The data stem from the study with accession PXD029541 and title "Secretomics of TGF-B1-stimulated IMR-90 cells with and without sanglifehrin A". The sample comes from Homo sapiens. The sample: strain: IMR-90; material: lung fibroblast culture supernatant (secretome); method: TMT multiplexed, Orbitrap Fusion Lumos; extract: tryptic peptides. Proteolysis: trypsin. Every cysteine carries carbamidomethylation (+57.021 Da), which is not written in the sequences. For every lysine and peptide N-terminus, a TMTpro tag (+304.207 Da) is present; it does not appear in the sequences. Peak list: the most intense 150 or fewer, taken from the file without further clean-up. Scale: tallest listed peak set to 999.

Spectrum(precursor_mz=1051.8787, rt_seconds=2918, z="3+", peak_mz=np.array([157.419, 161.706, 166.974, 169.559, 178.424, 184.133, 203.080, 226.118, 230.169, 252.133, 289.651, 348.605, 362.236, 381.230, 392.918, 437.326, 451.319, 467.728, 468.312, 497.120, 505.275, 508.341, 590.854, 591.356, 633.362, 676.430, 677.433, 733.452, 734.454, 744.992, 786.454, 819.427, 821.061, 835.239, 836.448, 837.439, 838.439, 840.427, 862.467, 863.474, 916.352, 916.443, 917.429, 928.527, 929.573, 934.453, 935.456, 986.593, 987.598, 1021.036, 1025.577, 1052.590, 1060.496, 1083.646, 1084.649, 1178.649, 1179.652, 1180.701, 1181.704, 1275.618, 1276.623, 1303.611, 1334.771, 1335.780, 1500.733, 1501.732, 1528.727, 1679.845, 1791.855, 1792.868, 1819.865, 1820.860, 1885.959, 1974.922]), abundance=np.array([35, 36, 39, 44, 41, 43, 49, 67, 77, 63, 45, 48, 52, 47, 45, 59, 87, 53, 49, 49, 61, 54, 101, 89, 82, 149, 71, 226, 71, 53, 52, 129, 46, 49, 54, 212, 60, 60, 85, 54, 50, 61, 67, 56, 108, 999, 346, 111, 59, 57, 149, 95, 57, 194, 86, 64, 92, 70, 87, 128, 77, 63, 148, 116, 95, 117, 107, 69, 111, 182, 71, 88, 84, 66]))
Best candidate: GDRGEN(deam)GSPGAPGAPGHPGPPGPVGPAGK
Est. probability: 99%
PTMs: deamidation on N6
Molecular formula: C124[13C]14H215N37[15N]4O43
Monoisotopic mass: 3152.6249 Da
Precursor mass error: -3.4 ppm
Explained intensity: 69%
Bond coverage: 15 of 28
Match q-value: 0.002
From protein: Collagen alpha-1(III) chain (COL3A1, P02461)
Location: 1032-1060
Taxon: Homo sapiens
Observed mass: 3152.614 Da
Order taken from the database: D2-R3, G4-E5, G7-A11, P12-A14, P15-H17, P18-G19, P23-V24, P26-A27
Explained peaks:
m/z 451.319: y1
m/z 508.341: y2
m/z 676.430: y4
m/z 733.452: y5
m/z 929.573: y7
m/z 986.593: y8
m/z 1083.646: y9
m/z 1180.701: y10
m/z 590.854: y10++
m/z 1334.771: y12
m/z 362.236: b1
m/z 633.362: b3
m/z 819.427: b5
m/z 934.453: b6
m/z 467.728: b6++
m/z 1303.611: b11
m/z 1528.727: b14
m/z 1819.865: b17
m/z 916.443: b6-H2O
m/z 917.429: b6-NH3
m/z 1060.496: b8-H2O
m/z 1275.618: a11
m/z 1500.733: a14
m/z 1791.855: a17
m/z 226.118: internal PGA
m/z 252.133: internal PGP
m/z 505.275: internal PPGPVG
m/z 591.356: y10++ 13C
m/z 677.433: y4 13C
m/z 734.454: y5 13C
m/z 935.456: b6 13C
m/z 987.598: y8 13C
m/z 1084.649: y9 13C
m/z 1181.704: y10 13C
m/z 1276.623: a11 13C
m/z 1335.780: y12 13C
m/z 1501.732: a14 13C
m/z 1792.868: a17 13C
m/z 1820.860: b17 13C